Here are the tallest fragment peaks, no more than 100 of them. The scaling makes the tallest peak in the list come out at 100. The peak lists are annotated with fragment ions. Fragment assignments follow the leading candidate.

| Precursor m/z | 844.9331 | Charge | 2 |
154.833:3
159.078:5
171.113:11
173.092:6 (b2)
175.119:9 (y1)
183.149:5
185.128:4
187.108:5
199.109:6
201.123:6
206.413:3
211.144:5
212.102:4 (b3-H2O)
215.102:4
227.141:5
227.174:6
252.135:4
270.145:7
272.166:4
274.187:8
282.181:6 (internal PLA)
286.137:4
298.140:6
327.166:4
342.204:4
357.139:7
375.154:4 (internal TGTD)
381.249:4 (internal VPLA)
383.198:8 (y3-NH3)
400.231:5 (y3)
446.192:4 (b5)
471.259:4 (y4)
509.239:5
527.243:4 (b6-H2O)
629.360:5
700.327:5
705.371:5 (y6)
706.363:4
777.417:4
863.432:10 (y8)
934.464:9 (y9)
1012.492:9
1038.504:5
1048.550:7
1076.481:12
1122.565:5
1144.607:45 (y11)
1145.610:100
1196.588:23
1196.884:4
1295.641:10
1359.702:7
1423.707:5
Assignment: ATGTDVPLASAFSAPQR
Certainty: 99%
PTMs: none; Chemical formula: C73H117N21O25; Calculated mass: 1687.8529 Da; Mass error: -0.8 ppm; Cleavages seen: 9 of 16; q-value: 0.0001; From protein: LysM domain-containing protein (Rmet_4163, Q1LFP6); Position in protein: 511-527; Protein's organism: Cupriavidus metallidurans; Measured neutral mass: 1687.852 Da; Residues whose order the peaks leave open: A1-T2, G3-D5, P7-L8, S10-A11, F12-S13, P15-Q16

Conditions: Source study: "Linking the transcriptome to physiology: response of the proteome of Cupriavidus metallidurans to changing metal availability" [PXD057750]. The sample originates from Cupriavidus metallidurans CH34. Sample conditions: medium: Tris-buffered mineral salt medium with sodium gluconate. The peptides result from digestion with trypsin. Fragmentation: HCD; instrument: Orbitrap Exploris 480.